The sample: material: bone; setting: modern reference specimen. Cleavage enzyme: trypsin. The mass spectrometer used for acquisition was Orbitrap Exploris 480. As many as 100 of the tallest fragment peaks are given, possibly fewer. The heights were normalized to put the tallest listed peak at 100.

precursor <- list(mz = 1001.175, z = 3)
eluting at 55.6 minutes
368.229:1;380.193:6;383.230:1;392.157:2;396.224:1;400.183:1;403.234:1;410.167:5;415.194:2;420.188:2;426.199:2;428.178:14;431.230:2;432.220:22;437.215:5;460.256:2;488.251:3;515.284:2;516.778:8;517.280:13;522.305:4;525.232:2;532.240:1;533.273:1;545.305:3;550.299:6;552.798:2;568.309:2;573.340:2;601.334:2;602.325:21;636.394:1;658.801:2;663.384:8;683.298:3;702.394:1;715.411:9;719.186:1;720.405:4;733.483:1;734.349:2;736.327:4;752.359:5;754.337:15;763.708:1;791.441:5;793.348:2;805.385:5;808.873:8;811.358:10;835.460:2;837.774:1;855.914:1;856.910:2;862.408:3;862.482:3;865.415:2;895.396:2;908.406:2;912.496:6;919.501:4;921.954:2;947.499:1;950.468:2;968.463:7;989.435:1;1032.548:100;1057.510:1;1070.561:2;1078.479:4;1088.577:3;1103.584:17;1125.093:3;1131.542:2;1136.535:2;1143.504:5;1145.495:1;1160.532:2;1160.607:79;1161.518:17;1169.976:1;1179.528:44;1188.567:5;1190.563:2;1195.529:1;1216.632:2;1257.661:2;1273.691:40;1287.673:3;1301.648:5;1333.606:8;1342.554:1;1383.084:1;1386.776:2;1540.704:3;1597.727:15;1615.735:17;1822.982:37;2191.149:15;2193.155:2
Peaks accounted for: [(432.22, "y4"), (545.31, "y5 +L"), (602.33, "y6 +G"), (715.41, "y7 +L"), (862.48, "y8 +F"), (919.50, "y9 +G"), (460.26, "y9 2+"), (1032.55, "y10 +P[+15.9949]"), (516.78, "y10 2+"), (1103.58, "y11 +A"), (1160.61, "y12 +G"), (1273.69, "y13 +L"), (1386.78, "y14 +L"), (1822.98, "y19"), (2191.15, "y23"), (1287.67, "y28 2+"), (428.18, "b5"), (525.23, "b6 +P"), (683.30, "b8 +GT"), (754.34, "b9 +A"), (811.36, "b10 +G"), (908.41, "b11 +P"), (1078.48, "b13 +P[+15.9949]G"), (1179.53, "b14 +T"), (1333.61, "b16 +PG"), (1615.74, "b19 +PQG"), (415.19, "y4-NH3"), (410.17, "b5-H2O"), (736.33, "b9-H2O"), (793.35, "b10-H2O"), (1161.52, "b14-H2O"), (1540.70, "b18-H2O"), (1597.73, "b19-H2O"), (400.18, "a5"), (380.19, "internal-PGPQ"), (396.22, "internal-PQGL"), (426.20, "internal-P[+15.9949]GTPG"), (431.23, "internal-P[+15.9949]GFL"), (437.22, "internal-PGPQG"), (488.25, "internal-P[+15.9949]GFLG"), (550.30, "internal-PGPQGL"), (601.33, "internal-P[+15.9949]GFLGL")]
Leading candidate: GPSGEPGTAGPP[+15.9949]GTPGPQGLLGAP[+15.9949]GFLGLP[+15.9949]GSR, leaning, 70% or none of these, doubtful, 30%